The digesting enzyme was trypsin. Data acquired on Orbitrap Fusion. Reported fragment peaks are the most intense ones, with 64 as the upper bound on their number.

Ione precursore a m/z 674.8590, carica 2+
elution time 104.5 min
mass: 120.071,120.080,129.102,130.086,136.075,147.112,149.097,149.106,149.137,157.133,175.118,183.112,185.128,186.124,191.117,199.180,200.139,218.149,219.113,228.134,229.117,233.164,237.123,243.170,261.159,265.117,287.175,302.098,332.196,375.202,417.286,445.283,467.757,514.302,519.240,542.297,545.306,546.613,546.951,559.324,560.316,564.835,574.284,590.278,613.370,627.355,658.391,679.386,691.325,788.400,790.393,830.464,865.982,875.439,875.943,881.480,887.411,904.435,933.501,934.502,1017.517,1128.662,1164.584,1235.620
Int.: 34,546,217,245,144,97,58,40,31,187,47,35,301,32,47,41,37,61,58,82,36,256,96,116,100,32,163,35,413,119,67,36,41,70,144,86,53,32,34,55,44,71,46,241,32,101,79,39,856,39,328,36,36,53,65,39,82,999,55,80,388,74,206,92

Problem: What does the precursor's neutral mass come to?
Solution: It comes to 1347.703 Da, via (m/z − 1.00728) × 2.

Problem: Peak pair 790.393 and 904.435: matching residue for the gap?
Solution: A gap of 114.042 fits asparagine (N), residue mass 114.043.

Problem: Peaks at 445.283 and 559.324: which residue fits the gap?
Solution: The residue matching the gap of 114.041 is asparagine (N), residue mass 114.043.

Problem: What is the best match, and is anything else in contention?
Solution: FALLNQMGAAQGK
Estimated probability: 0.90

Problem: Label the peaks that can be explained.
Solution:
y9	904.435
imm. F	120.080
b3	332.196
b10	1017.517
y8	790.393
int(AL)	185.128
y1-NH3	130.086
y1-H2O	129.102
int(AL-CO)	157.133
y1	147.112
b5-NH3	542.297
int(LN)	228.134
y9-NH3	887.411
a4	417.286
b2	219.113
b5	559.324
b8	875.439
a2	191.117
int(LN-CO)	200.139
b4	445.283
y2-H2O	186.124

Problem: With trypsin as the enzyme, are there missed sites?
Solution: No missed cleavages.

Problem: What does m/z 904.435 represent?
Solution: At m/z 904.435: y9, corresponding to the last 9 residues (NQMGAAQGK), charge 1+.

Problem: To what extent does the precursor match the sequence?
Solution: Since the calculated m/z is 674.8557, the error works out to +4.8 ppm.

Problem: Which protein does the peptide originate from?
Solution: DUF5717 domain-containing protein (CLOSTASPAR_03020, C0D183, [Clostridium] asparagiforme), residues 630 to 642.